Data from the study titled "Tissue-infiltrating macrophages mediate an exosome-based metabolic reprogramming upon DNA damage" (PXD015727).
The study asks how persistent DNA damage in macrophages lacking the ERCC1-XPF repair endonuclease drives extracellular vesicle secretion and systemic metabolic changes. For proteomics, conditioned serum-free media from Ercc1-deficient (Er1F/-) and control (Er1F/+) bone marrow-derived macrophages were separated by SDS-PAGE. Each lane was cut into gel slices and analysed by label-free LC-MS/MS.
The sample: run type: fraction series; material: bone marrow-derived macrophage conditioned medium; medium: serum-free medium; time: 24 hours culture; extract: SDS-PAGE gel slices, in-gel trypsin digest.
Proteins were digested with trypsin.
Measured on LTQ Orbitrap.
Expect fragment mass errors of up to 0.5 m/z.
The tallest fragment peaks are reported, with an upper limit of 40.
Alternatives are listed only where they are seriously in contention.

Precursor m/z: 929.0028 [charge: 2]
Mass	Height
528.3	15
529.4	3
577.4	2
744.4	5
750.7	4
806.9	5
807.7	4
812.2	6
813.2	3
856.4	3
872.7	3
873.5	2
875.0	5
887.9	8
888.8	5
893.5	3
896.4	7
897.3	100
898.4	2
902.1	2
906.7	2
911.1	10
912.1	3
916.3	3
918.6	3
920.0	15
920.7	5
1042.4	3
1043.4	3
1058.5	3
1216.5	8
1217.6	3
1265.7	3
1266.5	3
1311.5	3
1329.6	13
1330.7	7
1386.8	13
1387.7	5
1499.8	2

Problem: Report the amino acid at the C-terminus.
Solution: Lysine (K)

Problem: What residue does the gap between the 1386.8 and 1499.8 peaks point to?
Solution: The gap comes to 113.0. The residue that fits is leucine or isoleucine (L/I), residue mass 113.1.

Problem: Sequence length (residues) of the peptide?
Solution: Peptide length = 17 residues.

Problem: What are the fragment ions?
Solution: y7 (744.4); y9 (1058.5); y11 (1216.5); y13 (1386.8); y14 (1499.8); b5 or y5 (528.3); b12 or y12 (1329.6); p-H2O++ (920.0); y11 isotope (1217.6); y13 isotope (1387.7)

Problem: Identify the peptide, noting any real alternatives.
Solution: M[Oxidation]PLIGLGTWKSEPGQVK (prob. 0.99)